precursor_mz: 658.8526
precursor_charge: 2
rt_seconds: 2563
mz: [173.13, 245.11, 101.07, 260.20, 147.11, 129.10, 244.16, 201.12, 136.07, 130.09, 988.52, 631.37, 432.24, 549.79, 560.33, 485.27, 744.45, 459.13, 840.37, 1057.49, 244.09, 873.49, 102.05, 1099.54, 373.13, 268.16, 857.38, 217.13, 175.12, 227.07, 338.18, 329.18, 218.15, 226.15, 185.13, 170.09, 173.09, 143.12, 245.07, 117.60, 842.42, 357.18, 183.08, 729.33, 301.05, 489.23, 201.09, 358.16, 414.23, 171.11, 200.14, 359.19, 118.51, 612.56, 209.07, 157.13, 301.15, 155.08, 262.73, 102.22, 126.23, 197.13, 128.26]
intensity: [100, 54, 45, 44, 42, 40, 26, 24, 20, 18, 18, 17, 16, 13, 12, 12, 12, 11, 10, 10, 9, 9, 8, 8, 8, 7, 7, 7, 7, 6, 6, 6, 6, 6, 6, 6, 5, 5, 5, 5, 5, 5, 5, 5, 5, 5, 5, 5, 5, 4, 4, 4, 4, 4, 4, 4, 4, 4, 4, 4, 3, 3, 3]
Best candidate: SLQDEIAKGDIK
Confidence in the match: 99%
Modified residues: none; Chemical formula: C56H97N15O21; Theoretical neutral mass: 1315.6983 Da; Bonds covered: 9 of 11; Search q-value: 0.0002; Measured neutral mass: 1315.691 Da; Order taken from the database: S1-L2, G9-D10
Peak assignments: imm(Q) (101.07); imm(E) (102.05); y1-H2O (129.10); y1-NH3 (130.09); y1 (147.11); internal IA-CO (157.13); a2 (173.13); internal IA (185.13); internal AK (200.14); b2 (201.12); internal DE-H2O (227.07); internal QD (244.09); internal DE (245.07); y2 (260.20); internal KGD (301.15); b3 (329.18); internal DEI (358.16); internal QDE (373.13); y4-H2O (414.23); y4 (432.24); y10-H2O++ (549.79); y5 (560.33); y6 (631.37); y7 (744.45); y8 (873.49); y9 (988.52); y10-NH3 (1099.54)

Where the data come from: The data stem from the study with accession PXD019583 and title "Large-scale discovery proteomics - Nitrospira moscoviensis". The specimen is from Nitrospira moscoviensis. The sample: run type: fraction series; strain: M-1; genome: NZ_CP011801.1; material: cells; medium: NOB mineral salts medium with nitrite; setting: membrane bioreactor, steady state; extract: soluble protein fraction, high pH reversed-phase fractionated; fraction: high pH fraction 2. The digestion used trypsin. These spectra were measured on Q Exactive.